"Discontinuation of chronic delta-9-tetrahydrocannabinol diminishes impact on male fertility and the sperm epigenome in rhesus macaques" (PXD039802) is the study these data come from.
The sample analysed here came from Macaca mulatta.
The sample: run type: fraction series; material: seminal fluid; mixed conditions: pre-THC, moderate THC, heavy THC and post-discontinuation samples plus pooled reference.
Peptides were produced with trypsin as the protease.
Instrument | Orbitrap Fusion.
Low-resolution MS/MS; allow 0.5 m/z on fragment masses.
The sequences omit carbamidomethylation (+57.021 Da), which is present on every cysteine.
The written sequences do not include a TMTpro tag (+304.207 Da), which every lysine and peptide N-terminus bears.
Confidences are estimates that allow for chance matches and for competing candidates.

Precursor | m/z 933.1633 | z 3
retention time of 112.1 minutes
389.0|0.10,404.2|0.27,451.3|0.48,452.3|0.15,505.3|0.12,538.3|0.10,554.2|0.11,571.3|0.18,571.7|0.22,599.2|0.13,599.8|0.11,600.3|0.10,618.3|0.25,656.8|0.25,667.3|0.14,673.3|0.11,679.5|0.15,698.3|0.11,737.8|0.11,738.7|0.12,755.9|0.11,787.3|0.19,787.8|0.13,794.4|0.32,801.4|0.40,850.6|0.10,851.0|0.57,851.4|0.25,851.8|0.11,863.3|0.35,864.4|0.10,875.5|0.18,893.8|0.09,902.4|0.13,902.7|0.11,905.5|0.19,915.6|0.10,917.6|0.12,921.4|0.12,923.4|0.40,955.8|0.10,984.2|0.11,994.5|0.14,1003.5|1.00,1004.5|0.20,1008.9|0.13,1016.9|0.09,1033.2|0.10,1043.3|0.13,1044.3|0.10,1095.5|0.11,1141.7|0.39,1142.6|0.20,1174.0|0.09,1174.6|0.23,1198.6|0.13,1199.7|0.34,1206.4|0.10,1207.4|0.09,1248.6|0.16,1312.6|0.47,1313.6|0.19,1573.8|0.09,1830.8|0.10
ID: VPANLENVGFEVETAEDDLK 99%
Elemental formula: C111[13C]14H199N25[15N]4O42; Calculated monoisotopic mass: 2796.4679 Da; Mass error: +0.1 ppm; Share of listed intensity explained: 33%; Bonds covered: 12 of 19; Observed mass: 2796.468 Da
Fragment matches: b1+ = 404.2, y1+ = 451.3, y1+ 13C = 452.3, b3-H2O+ = 554.2, b8++ = 571.3, b9++ = 599.8, b10++ = 673.3, y3+ = 679.5, b11++ = 737.8, b12++ = 787.3, y4+ = 794.4, b14++ = 902.4, y5-H2O+ = 905.5, y5+ = 923.4, y6+ = 994.5, y7+ = 1095.5, b8+ = 1141.7, b8+ 13C = 1142.6, b19++ = 1174.0, b9+ = 1198.6, b12+ = 1573.8